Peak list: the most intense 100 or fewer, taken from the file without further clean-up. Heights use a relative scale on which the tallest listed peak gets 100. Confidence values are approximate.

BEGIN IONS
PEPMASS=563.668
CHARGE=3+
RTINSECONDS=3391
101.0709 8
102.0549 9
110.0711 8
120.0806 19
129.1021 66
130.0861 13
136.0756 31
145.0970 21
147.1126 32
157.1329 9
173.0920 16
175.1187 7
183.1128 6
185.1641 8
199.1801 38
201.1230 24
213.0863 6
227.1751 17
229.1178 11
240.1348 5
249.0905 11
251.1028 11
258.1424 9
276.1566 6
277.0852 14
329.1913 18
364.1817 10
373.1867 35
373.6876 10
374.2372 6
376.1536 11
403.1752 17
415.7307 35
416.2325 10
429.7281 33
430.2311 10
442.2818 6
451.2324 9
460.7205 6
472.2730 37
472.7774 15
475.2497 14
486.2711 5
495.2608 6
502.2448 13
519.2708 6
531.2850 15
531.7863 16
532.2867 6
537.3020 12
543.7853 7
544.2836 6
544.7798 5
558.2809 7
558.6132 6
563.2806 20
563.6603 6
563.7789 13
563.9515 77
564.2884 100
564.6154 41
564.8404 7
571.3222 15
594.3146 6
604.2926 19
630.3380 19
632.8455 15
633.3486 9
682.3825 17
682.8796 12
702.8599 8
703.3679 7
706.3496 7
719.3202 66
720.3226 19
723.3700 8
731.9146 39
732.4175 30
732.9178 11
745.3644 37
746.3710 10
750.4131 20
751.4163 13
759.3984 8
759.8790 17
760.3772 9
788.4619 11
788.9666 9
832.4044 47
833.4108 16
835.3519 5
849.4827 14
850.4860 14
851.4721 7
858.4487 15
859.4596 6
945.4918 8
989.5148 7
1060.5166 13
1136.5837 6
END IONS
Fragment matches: 147.11 -> y1 +K; 495.26 -> y4 +GQY; 594.31 -> y5 +V; 723.37 -> y6 +E; 851.47 -> y7 +K; 1136.58 -> y10 +DAV; 632.85 -> y11++ +K; 682.38 -> y12++ +V; 731.91 -> y13++ +V; 788.46 -> y14++ +I; 227.18 -> b2 +II; 129.10 -> y1-H2O; 130.09 -> y1-NH3; 706.35 -> y6-NH3; 199.18 -> a2; 101.07 -> imm(Q); 102.05 -> imm(E); 136.08 -> imm(Y); 633.35 -> y11++ iso1; 682.88 -> y12++ iso1; 732.42 -> y13++ iso1; 732.92 -> y13++ iso2; 788.97 -> y14++ iso1
Top hit: IIVVKDAVKEVGQYK
Conf.: 99%
Other candidates: none
PTMs: none
Elemental formula: C78H133N19O22
Explained intensity: 25%
Organism: Bacteroides intestinalis
Order not fixed by the main ion series: D6-V8, G12-Y14
Probable second peptide in the scan: MRDVKDILDEAQEK (3+), giving 276.16 -> y2; 403.18 -> b3; 475.25 -> y4; 502.24 -> b4; 604.29 -> y5; 630.34 -> b5; 719.32 -> y6; 745.36 -> b6; 832.40 -> y7; 858.45 -> b7; 945.49 -> y8; 1060.52 -> y9

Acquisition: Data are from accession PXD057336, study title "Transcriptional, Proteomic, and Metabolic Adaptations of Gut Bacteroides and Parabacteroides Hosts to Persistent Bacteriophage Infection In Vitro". For digestion, trypsin was used. Instrument: Orbitrap Exploris 480; fragmentation: HCD.